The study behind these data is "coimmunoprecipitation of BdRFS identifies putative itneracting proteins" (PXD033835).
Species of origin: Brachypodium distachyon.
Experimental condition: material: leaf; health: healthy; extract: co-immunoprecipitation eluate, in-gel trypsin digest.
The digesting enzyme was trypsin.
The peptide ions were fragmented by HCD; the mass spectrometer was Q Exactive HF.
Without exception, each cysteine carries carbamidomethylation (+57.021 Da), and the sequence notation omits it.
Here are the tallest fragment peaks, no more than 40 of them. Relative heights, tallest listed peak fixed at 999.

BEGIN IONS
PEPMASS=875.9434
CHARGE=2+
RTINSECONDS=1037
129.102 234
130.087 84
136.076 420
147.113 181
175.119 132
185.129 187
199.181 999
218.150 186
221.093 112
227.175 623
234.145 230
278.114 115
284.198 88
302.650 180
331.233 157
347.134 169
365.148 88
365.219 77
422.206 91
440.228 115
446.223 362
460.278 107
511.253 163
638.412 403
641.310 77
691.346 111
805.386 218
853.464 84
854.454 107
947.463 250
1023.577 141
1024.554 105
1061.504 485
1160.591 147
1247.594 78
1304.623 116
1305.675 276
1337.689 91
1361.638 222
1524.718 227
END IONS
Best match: IIYGGSVNAANCAELAK
Estimated probability: 99%
Modified residues: only the fixed ones; Calculated monoisotopic mass: 1749.8720 Da; Mass error: +0.2 ppm; Intensity explained: 65%; Cleavages seen: 13 of 16; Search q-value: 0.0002; From protein: Triosephosphate isomerase (LOC100829343, I1IS83); Protein's organism: Brachypodium distachyon
Fragment ions:
  129.10 y1-H2O
  130.09 y1-NH3
  136.08 imm Y
  147.11 y1
  185.13 int LA
  199.18 a2
  218.15 y2
  221.09 int YG
  227.18 b2
  278.11 int YGG
  331.23 y3
  365.15 int YGGS
  460.28 y4
  691.35 y6
  805.39 y7
  947.46 y9
  1061.50 y10
  1160.59 y11
  1247.59 y12
  1304.62 y13
  1361.64 y14
  1524.72 y15